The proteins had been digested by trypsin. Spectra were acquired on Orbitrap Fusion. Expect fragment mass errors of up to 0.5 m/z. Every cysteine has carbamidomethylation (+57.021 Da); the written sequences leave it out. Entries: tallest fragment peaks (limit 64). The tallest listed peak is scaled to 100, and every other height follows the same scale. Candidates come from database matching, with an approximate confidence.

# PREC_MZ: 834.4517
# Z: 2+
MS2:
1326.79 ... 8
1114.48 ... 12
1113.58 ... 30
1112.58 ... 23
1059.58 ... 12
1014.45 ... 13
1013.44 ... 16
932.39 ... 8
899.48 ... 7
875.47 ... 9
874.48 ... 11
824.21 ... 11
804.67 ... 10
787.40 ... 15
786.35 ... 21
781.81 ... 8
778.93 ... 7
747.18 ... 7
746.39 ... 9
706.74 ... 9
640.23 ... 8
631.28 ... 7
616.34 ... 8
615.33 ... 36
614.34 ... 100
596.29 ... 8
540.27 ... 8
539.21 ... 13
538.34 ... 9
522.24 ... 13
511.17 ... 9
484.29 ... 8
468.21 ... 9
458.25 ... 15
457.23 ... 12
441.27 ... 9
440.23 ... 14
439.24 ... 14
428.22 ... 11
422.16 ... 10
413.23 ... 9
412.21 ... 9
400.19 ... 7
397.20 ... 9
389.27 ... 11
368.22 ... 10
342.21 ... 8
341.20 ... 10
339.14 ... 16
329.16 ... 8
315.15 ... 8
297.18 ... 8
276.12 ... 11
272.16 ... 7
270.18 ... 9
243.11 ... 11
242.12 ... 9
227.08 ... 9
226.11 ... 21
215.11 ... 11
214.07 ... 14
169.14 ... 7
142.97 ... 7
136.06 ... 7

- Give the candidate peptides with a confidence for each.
  AAVNTVVNLGDPQIEK (0.99)

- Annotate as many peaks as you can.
  614.34	y5
615.33	y5 M+1
1112.58	y10
786.35	y7
339.14	b4-NH3
1013.44	y9
440.23	b5-NH3
439.24	b5-H2O
214.07	a3
539.21	b6-NH3
457.23	b5
276.12	y2
389.27	y3
538.34	b6-H2O
242.12	b3
596.29	y5-H2O
142.97	b2
899.48	y8

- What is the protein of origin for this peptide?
  Peptide chain release factor 3 (prfC, Q110K2), residues 205 to 220.